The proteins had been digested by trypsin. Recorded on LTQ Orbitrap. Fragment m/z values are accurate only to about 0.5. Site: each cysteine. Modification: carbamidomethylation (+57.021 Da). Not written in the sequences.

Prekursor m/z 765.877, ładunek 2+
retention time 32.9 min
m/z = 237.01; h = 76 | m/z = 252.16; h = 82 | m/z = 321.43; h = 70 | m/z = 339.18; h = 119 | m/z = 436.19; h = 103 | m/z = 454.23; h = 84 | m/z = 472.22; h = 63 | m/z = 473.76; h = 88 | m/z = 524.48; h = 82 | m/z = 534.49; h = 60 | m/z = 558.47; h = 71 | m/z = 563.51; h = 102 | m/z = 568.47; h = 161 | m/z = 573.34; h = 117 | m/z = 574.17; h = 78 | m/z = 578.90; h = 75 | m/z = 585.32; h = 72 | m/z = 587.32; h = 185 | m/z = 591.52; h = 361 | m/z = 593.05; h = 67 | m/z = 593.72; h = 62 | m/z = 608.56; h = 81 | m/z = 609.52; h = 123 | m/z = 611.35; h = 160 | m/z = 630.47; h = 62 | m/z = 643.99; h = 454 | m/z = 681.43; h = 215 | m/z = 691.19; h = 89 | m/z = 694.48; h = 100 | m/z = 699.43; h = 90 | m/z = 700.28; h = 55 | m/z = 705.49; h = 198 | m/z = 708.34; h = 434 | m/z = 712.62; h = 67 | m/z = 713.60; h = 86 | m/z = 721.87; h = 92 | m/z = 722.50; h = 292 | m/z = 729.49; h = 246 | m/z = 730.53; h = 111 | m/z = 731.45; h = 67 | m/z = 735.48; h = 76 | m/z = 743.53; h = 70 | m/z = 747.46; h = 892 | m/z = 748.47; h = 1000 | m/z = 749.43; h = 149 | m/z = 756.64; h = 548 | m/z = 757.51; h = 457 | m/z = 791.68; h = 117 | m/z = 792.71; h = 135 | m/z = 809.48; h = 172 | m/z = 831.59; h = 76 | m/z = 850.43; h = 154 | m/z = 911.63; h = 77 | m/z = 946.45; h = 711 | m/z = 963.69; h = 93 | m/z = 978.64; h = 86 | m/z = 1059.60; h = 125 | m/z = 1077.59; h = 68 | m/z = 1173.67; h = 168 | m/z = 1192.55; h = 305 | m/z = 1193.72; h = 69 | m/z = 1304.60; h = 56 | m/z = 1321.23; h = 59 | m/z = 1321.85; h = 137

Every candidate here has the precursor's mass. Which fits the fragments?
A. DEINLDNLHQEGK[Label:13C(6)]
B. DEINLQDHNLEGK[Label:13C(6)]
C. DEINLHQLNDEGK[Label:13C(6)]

Choice C (DEINLHQLNDEGK[Label:13C(6)]).

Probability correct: 99%
Identified fragments: y3+ 339.18 | y6+ 681.43 | y7+ 809.48 | y8+ 946.45 | y10+ 1173.67 | y10++ 587.32 | y11++ 643.99 | y12++ 708.34 | b4+ 472.22 | b5+ 585.32 | b6+ 722.50 | b7+ 850.43 | b8+ 963.69 | b9+ 1077.59 | b10+ 1192.55 | b11+ 1321.85 | y3-H2O+ 321.43 | y4-H2O+ 436.19 | b6-NH3+ 705.49 | b11-NH3+ 1304.60 | y4+ or b4-H2O+ 454.23 | y5+ or b5-NH3+ 568.47 | y9+ or b9-H2O+ 1059.60 | precursor-H2O++ 756.64 | b10+ iso1 1193.72